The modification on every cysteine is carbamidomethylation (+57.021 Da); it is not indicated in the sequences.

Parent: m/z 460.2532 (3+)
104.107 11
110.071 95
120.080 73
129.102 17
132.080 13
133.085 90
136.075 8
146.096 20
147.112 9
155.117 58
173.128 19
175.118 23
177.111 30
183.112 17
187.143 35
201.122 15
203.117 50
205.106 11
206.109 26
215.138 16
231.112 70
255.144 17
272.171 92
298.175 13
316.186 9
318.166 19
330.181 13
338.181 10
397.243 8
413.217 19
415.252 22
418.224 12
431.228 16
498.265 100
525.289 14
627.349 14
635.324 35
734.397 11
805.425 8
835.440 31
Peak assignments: immonium H (110.071), immonium F (120.080), a1+ (146.096), int(VT-CO) (173.128), y1+ (175.118), int(VT-H2O) (183.112), int(TI-CO) (187.143), int(VT) (201.122), a2+ (203.117), int(TI) (215.138), b2+ (231.112), y2-NH3+ (255.144), y2+ (272.171), int(TIT-H2O) (298.175), int(TIT) (316.186), y5++ (318.166), b3+ (330.181), int(TVH) (338.181), b4-H2O+ (413.217), int(VTIT) (415.252), y7++ (418.224), b4+ (431.228), y4+ (498.265), y9++ (525.289), b6-H2O+ (627.349), y5+ (635.324), y6+ (734.397), y7+ (835.440)
Best match: [+26.0157]-FGVTITVHPEPR
Confidence: 0.90
Modified residues: an acetaldehyde adduct on the N-terminus
Cleavages seen: 9 of 11
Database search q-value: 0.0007
Protein's organism: Mus musculus
Neutral mass: 1377.738 Da
Residues whose order the peaks leave open: F1-G2, P9-E10

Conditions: In terms of species, the sample is from Mus musculus. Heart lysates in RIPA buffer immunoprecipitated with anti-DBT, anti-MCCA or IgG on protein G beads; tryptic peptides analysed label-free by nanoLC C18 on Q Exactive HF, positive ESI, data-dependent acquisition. Sample details: genotype: wild type; treatment: anti-MCCA antibody pull-down. Cleavage enzyme: trypsin. These are HCD spectra.